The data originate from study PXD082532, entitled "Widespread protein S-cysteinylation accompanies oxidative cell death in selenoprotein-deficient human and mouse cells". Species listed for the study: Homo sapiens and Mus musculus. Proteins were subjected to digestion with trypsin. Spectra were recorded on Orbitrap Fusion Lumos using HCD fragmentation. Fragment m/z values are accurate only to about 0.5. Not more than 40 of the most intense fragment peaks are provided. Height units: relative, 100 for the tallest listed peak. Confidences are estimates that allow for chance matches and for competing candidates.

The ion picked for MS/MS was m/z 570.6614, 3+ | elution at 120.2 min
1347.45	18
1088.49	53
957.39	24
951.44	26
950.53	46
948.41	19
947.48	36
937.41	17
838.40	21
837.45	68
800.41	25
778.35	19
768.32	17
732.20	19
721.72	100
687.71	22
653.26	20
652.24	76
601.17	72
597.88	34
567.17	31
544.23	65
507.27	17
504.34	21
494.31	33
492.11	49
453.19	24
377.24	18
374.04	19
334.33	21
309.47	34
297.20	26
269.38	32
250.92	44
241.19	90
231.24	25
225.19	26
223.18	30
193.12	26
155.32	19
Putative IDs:
1. (+42.01)-ILAGILHLGNVGFTSR, medium, 80%
Measured neutral mass: 1708.962 Da
Assignments:
mz,ion
721.72,y14++
241.19,a2
601.17,b12++ or y11++
837.45,y8
544.23,y10++
950.53,y9
269.38,b2
567.17,y5
951.44,y9 isotope
838.40,y8 isotope
778.35,y15++
768.32,b15++